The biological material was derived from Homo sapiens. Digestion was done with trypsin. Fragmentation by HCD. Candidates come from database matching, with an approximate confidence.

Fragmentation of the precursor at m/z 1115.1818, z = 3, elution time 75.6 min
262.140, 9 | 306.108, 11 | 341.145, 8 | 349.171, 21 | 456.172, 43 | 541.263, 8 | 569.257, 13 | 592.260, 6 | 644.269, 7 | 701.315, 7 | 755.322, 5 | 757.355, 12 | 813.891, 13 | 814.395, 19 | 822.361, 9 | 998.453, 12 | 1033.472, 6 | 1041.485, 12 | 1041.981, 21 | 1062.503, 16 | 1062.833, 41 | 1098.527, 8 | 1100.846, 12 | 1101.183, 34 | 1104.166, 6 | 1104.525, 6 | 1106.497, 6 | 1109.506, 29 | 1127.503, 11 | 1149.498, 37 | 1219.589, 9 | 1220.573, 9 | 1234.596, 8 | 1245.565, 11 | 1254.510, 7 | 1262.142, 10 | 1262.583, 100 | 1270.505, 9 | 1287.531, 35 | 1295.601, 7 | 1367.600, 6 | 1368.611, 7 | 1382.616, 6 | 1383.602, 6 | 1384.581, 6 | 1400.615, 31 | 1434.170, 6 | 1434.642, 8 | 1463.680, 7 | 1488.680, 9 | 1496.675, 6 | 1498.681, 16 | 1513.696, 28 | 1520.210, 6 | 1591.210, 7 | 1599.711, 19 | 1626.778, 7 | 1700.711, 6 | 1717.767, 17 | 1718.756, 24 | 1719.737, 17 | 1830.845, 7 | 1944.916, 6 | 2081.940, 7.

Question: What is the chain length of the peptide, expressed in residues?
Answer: A total of 27 residues.

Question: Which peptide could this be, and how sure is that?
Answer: [+43.0058]-DFLSC[+57.0215]RPTEIPENDILLC[+57.0215]ESRYNESDK
Confidence: 99%
Alternative assignments: none close

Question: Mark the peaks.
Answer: 262.14 y2, 306.11 b2, 341.15 PEN internal, 349.17 y3, 456.17 PEND internal, 569.26 PENDI internal, 592.26 y5, 644.27 y10²⁺, 755.32 y6, 757.36 y12²⁺, 813.89 y13²⁺, 814.40 y13²⁺ iso1, 822.36 b6, 998.45 y8, 1041.49 y17²⁺, 1041.98 y17²⁺ iso1, 1062.50 y26³⁺, 1062.83 y26³⁺ iso1, 1109.51 p-NH3³⁺, 1127.50 y9, 1149.50 b9, 1234.60 a10, 1245.57 b10-NH3, 1262.58 b10, 1270.51 y10-NH3, 1287.53 y10, 1382.62 y11-H2O, 1383.60 y11-NH3, 1400.62 y11, 1488.68 b12, 1496.68 y12-NH3, 1513.70 y12, 1626.78 y13, 1700.71 b14-NH3, 1717.77 b14, 1830.85 b15, 2081.94 y17